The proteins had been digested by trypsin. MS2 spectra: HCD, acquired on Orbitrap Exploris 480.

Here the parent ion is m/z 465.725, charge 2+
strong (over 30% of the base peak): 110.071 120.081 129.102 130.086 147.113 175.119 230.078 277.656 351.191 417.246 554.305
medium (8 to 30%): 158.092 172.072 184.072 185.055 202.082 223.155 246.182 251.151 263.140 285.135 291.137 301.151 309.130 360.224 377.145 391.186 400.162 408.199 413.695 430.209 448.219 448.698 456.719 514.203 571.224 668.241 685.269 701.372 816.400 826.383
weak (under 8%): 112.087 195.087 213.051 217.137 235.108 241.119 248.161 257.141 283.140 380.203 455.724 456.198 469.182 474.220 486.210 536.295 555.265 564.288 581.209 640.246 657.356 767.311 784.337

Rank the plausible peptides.
NDFHGNVK - 0.99

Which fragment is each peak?
147.113 → y_1
246.182 → y_2
360.224 → y_3
417.246 → y_4
554.305 → y_5
277.656 → y_5^2
701.372 → y_6
351.191 → y_6^2
816.400 → y_7
230.078 → b_2
377.145 → b_3
514.203 → b_4
571.224 → b_5
685.269 → b_6
784.337 → b_7
129.102 → y_1-H2O
130.086 → y_1-NH3
213.051 → b_2-NH3
668.241 → b_6-NH3
767.311 → b_7-NH3
202.082 → a_2
486.210 → a_4
456.719 → parent-H2O^2
172.072 → int GN
195.087 → int HG
257.141 → int FH-CO
285.135 → int FH
309.130 → int HGN
400.162 → int DFH
408.199 → int HGNV
456.198 → int FHGN
110.071 → immonium H
120.081 → immonium F

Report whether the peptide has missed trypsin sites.
Zero missed sites.

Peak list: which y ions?
y1, y2, y3, y4, y5, y6 and y7.

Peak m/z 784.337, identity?
m/z 784.337 is assigned as b_7, that is, the first 7 residues (NDFHGNV), charge 1+.